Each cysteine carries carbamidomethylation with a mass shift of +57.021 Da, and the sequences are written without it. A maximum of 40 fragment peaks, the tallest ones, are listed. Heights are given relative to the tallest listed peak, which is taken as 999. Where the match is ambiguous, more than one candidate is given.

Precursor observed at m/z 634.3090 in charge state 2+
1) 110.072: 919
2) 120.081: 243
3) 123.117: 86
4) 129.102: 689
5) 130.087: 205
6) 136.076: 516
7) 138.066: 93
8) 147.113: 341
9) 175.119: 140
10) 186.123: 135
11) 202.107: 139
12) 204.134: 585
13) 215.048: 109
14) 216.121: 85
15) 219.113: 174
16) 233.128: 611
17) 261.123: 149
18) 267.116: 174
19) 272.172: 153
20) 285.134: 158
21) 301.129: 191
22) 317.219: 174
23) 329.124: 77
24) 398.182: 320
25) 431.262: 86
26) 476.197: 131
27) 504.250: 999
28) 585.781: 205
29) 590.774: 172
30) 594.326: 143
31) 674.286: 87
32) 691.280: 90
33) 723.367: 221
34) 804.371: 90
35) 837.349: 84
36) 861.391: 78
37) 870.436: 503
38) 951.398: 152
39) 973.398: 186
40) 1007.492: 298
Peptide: PYHFEYNLGK (confidence 0.99)
Modified residues: none
Mass error: +0.1 ppm
Source protein: Uncharacterized protein (Esi_0003_0047, D7FVV2)
Position in protein: 150-159
Organism: Ectocarpus siliculosus
Neutral mass: 1266.603 Da
Termini: one end was not made by the enzyme
Order not fixed by the main ion series: none
Explained peaks:
- y8^2, 504.250
- H immonium, 110.072
- y1-H2O, 129.102
- a2, 233.128
- y2, 204.134
- Y immonium, 136.076
- y7, 870.436
- y1, 147.113
- b3, 398.182
- y8, 1007.492
- F immonium, 120.081
- y6, 723.367
- y9^2, 585.781
- y1-NH3, 130.087
- int YH, 301.129
- y3, 317.219
- int HF, 285.134
- b7, 951.398
- b2, 261.123
- y5, 594.326
- y2-H2O, 186.123
- b7^2, 476.197
- b5, 674.286
- y4, 431.262
- b6, 837.349

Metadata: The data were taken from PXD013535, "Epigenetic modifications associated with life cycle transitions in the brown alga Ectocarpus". Sample: Ectocarpus siliculosus. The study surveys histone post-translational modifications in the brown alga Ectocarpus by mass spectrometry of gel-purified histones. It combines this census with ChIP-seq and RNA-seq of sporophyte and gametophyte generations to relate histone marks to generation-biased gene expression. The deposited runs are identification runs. Conditions of this sample: strain: Ec32; material: histones from isolated nuclei; extract: acid-extracted histones, SDS-PAGE gel band, protease digest. Cleaved with trypsin. Spectra were acquired by HCD fragmentation; the instrument was Q Exactive HF-X.